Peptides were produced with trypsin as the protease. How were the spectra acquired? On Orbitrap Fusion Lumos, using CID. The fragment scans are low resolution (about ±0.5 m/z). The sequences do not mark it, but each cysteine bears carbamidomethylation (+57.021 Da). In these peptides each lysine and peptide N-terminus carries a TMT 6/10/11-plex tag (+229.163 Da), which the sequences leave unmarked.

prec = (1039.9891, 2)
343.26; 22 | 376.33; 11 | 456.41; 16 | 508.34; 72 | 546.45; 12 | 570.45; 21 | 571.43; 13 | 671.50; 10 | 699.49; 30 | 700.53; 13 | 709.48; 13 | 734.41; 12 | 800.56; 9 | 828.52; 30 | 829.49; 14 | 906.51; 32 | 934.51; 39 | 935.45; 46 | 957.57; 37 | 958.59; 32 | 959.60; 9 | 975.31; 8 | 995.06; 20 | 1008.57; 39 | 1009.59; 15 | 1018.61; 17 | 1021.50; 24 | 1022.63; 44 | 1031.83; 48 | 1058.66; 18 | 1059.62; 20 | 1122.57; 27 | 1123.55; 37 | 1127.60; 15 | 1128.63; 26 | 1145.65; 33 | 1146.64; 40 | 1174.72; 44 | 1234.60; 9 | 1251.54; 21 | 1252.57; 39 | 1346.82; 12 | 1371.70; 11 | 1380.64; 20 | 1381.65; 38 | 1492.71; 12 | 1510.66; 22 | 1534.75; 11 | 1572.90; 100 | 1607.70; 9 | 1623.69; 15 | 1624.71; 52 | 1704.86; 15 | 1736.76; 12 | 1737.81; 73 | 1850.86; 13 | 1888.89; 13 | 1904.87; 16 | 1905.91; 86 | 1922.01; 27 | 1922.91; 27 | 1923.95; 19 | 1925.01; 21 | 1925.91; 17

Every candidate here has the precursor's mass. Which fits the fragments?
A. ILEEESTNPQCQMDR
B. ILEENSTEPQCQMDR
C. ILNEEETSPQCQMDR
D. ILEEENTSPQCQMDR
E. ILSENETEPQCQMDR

Pick C, ILNEEETSPQCQMDR. The b and y ion matches total 9 for A, 10 for B, 17 for C, 12 for D and 8 for E.

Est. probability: 0.99
Ions assigned:
709.48 → y5
934.51 → y7 +PQ
1021.50 → y8 +S
1122.57 → y9 +T
1251.54 → y10 +E
1380.64 → y11 +E
1623.69 → y13 +NE
1736.76 → y14 +L
343.26 → b1 +I
456.41 → b2 +L
570.45 → b3 +N
699.49 → b4 +E
828.52 → b5 +E
957.57 → b6 +E
1058.66 → b7 +T
1145.65 → b8 +S
1904.87 → b14
1234.60 → y10-NH3
1492.71 → y12-NH3
1127.60 → b8-H2O
1128.63 → b8-NH3
671.50 → a4
800.56 → a5
700.53 → b4 M+1
829.49 → b5 M+1